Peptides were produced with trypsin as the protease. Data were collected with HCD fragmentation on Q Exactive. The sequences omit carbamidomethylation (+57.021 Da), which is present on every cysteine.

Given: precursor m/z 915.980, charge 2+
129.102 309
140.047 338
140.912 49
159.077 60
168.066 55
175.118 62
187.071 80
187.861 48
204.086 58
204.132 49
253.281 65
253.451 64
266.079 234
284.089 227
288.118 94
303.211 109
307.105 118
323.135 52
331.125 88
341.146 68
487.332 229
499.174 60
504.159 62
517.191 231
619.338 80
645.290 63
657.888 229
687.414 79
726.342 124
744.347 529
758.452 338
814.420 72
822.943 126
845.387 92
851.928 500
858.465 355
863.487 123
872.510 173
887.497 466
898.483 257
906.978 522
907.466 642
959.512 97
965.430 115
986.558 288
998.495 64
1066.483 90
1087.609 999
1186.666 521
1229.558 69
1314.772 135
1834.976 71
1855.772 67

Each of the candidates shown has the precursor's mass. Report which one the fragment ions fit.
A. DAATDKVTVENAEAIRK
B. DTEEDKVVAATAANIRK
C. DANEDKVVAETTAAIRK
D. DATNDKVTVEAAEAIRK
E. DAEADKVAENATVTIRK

Option D.

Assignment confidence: 0.99
Peak identities:
| m/z | ion |
|---|---|
| 303.21 | y2 |
| 487.33 | y4 |
| 687.41 | y6 |
| 758.45 | y7 |
| 887.50 | y8 |
| 986.56 | y9 |
| 1087.61 | y10 |
| 1186.67 | y11 |
| 1314.77 | y12 |
| 657.89 | y12^2 |
| 822.94 | y15^2 |
| 858.47 | y16^2 |
| 187.07 | b2 |
| 288.12 | b3 |
| 517.19 | b5 |
| 645.29 | b6 |
| 744.35 | b7 |
| 845.39 | b8 |
| 129.10 | y1-18 |
| 814.42 | y15-17^2 |
| 499.17 | b5-18 |
| 726.34 | b7-18 |
| 159.08 | a2 |
| 906.98 | parent-18^2 |
| 907.47 | parent-17^2 |
| 331.13 | int(TND) |